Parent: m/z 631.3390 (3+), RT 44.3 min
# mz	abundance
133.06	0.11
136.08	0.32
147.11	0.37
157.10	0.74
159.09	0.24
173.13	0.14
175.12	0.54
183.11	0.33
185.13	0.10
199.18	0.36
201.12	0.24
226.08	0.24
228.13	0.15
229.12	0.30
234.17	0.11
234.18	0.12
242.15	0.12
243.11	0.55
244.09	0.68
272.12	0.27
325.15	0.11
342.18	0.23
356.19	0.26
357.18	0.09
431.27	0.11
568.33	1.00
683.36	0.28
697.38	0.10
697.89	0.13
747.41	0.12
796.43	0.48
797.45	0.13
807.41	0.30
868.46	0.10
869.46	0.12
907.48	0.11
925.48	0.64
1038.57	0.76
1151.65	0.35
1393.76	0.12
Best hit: [Carbamyl]-IDQVNQLLELDHQKR - 99%
Modified residues: carbamylation on the N-terminus
Theoretical neutral mass: 1890.9912 Da
Mass error: +2.1 ppm
Bonds covered: 11 of 14
Peak assignments: 175.12 -> y1, 431.27 -> y3, 568.33 -> y4, 683.36 -> y5, 342.18 -> y5^2, 796.43 -> y6, 925.48 -> y7, 1038.57 -> y8, 1151.65 -> y9, 1393.76 -> y11, 697.38 -> y11^2, 868.46 -> y14^2, 157.10 -> b1, 272.12 -> b2, 907.48 -> y7-H2O, 201.12 -> internal-LD-CO, 228.13 -> internal-QV, 229.12 -> internal-LD, 242.15 -> internal-QL, 243.11 -> internal-NQ, 244.09 -> internal-DQ, 356.19 -> internal-NQL

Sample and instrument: Species of origin: Homo sapiens. Experimental condition: material: lung tissue; clinical group: lung squamous cell carcinoma tumor; method: label-free LC-MS/MS, Q Exactive, basic reversed-phase fractionation; fraction: bRPLC fraction 12. The proteins underwent trypsin digestion. Fragmentation: HCD.